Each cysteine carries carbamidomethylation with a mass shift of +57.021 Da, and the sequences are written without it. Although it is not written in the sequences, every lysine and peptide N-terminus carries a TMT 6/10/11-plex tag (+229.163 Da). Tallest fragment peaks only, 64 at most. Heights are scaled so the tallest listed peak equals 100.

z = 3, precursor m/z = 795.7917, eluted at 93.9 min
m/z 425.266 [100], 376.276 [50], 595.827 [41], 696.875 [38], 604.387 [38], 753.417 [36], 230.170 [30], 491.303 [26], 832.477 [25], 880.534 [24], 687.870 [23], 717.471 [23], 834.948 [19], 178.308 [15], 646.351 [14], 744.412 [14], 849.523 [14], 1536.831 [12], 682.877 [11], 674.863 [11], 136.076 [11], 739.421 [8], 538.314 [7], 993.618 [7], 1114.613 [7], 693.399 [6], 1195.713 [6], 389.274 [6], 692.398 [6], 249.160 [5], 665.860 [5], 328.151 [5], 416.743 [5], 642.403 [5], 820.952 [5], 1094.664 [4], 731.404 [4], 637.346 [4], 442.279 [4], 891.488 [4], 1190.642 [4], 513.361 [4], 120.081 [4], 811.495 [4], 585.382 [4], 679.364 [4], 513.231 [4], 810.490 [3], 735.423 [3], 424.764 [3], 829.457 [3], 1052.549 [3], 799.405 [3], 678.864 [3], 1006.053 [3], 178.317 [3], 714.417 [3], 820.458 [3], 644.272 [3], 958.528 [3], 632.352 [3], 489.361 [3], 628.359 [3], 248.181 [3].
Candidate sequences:
1) FKDPEN[+0.9840]TTLYILDK (near certain, 99%)
PTMs: deamidation on N6
Mass error: +3.6 ppm
Cleavages seen: 10 of 13
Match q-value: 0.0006
Residues whose order the peaks leave open: F1-D3, P4-E5
Fragment matches: 120.08 F immonium; 136.08 Y immonium; 230.17 intact tag; 376.28 y1; 425.27 b3++; 491.30 y2; 538.31 b5++; 595.83 b6++; 604.39 y3; 637.35 b7-H2O++; 646.35 b7++; 687.87 b8-H2O++; 696.88 b8++; 717.47 y4; 744.41 b9-H2O++; 753.42 b9++; 834.95 b10++; 849.52 b3; 880.53 y5; 891.49 b11++; 993.62 y6; 1094.66 y7; 1190.64 b6; 1195.71 y8; 1536.83 y11

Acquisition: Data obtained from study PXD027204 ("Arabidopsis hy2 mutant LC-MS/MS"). The sample was prepared from Arabidopsis thaliana. Sample details: strain: Col-4; material: seedlings; genotype: wild type; medium: half-strength Murashige and Skoog, 1% sucrose, agar; fraction: 5. Proteins were subjected to digestion with trypsin. Instrument used: Orbitrap Fusion Lumos. Fragmentation used: HCD.